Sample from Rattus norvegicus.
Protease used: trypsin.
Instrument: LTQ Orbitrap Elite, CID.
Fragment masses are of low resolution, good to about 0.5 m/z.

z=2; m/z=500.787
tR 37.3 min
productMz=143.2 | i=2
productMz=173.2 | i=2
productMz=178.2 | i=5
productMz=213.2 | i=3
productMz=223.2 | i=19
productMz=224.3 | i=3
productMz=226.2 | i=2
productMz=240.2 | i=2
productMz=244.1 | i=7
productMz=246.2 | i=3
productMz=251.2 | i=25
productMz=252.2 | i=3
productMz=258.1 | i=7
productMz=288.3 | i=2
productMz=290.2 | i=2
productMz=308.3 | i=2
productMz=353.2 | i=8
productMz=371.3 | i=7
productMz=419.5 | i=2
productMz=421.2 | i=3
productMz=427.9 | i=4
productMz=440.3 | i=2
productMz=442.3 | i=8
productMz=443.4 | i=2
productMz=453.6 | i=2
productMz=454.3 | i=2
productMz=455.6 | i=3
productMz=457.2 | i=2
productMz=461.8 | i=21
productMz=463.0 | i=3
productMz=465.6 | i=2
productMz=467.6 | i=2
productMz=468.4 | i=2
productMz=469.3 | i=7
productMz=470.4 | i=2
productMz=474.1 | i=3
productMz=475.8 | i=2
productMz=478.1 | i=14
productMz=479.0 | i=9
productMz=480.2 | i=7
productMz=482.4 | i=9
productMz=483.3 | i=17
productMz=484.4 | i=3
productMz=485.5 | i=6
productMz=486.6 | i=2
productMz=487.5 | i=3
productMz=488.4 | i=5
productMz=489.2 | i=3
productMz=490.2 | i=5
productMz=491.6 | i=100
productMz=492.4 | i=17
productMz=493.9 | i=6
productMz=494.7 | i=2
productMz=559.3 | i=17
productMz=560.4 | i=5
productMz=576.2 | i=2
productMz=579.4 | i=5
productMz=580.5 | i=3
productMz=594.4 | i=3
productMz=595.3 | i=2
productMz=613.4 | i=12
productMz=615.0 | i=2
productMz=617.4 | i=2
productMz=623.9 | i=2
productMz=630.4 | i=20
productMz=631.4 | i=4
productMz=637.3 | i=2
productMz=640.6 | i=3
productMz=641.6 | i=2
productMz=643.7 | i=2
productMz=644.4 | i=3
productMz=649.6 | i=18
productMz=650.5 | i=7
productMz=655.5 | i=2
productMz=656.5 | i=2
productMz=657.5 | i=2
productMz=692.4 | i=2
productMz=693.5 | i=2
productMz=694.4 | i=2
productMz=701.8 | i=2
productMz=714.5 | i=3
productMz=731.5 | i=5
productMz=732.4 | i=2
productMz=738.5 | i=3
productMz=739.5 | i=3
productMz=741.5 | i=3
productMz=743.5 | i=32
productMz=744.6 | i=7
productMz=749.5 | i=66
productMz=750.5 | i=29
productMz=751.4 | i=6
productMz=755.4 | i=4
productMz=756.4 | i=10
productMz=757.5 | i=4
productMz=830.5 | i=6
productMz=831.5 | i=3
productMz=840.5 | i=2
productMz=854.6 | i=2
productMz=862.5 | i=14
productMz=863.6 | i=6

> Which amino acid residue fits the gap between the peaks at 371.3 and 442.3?
The match is alanine (A): gap 71.0, residue mass 71.0.

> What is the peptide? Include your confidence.
  (+57.02)-LSLAPTDVK [85%]
  HIGISFTPK picked at isotope +1 [5%]

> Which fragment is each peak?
{"y2": 246.2, "y5": 559.3, "y6": 630.4, "y7": 743.5, "y8": 830.5, "b2": 258.1, "b3": 371.3, "b4": 442.3, "b7": 755.4, "y6-NH3": 613.4, "b3-H2O": 353.2, "precursor-H2O 2+": 491.6, "b4 isotope": 443.4, "y5 isotope": 560.4, "y6 isotope": 631.4, "y7 isotope": 744.6, "y8 isotope": 831.5}

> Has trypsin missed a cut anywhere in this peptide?
There are none.

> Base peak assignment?
The ion precursor-H2O 2+ accounts for m/z 491.6: the whole peptide after loss of water.

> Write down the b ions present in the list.
b2, b3, b4 and b7.